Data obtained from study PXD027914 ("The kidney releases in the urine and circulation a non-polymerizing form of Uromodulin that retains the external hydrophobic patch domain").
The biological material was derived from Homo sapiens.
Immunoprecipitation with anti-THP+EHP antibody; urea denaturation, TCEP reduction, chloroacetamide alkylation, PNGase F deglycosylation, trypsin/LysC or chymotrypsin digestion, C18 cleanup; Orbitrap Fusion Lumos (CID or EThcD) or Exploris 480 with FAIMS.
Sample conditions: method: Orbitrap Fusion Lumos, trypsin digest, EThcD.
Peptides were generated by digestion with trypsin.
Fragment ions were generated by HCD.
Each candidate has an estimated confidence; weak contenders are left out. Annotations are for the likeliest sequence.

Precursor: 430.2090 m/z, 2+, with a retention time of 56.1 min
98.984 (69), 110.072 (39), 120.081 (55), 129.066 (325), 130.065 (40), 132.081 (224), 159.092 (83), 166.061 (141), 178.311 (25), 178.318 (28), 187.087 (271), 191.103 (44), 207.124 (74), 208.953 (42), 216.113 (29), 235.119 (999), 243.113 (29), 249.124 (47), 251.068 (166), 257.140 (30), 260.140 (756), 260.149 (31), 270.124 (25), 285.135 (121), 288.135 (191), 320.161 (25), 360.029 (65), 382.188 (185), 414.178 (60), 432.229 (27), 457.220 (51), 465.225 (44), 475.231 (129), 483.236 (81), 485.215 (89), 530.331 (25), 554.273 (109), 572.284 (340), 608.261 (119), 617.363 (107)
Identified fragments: 191.10: y2, 475.23: y4, 572.28: y5, 288.14: b2, 320.16: y3-H2O, 457.22: y4-H2O, 554.27: y5-H2O, 270.12: b2-H2O, 260.14: a2, 382.19: internal PHF, 483.24: internal PHFT, 110.07: immonium H, 120.08: immonium F, 159.09: immonium W
Candidate peptides:
- TWPHFTA, highly likely, 85%
PTMs: none | Molecular formula: C42H54N10O10 | Backbone bonds with an ion: 3 of 6 | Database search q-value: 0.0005 | Protein match: N-acetylmuramoyl-L-alanine amidase (PGLYRP2, Q96PD5) | Protein positions: 541-547 | Taxon: Homo sapiens | Peptide ends: one end was not made by the enzyme | Order not shown by the fragments: T1-W2, H4-F5, T6-A7